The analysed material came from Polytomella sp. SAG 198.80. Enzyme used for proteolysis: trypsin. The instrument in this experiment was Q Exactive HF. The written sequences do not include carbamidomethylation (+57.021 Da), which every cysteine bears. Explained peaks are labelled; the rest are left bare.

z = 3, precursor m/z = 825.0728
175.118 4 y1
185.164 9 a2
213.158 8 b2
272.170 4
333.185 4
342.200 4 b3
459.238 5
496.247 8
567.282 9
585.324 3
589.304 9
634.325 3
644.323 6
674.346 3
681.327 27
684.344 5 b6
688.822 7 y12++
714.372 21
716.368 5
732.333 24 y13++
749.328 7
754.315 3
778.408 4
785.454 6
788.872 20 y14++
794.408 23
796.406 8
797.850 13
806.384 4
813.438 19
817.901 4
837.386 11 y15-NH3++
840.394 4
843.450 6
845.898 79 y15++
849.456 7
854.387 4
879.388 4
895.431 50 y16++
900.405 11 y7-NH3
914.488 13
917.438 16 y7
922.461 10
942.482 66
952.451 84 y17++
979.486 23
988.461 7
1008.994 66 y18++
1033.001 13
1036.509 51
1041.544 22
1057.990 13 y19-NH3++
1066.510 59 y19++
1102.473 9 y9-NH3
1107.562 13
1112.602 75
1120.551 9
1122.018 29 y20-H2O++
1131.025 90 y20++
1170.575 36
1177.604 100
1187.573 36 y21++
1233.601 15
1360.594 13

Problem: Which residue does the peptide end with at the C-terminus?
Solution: It is arginine (R).

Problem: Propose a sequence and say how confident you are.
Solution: VLEDLNVNLSSGLSDEEAEQRR
Estimated confidence: near certain, 99%
Next best: nothing close

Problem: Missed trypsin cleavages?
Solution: 1 found, after R21.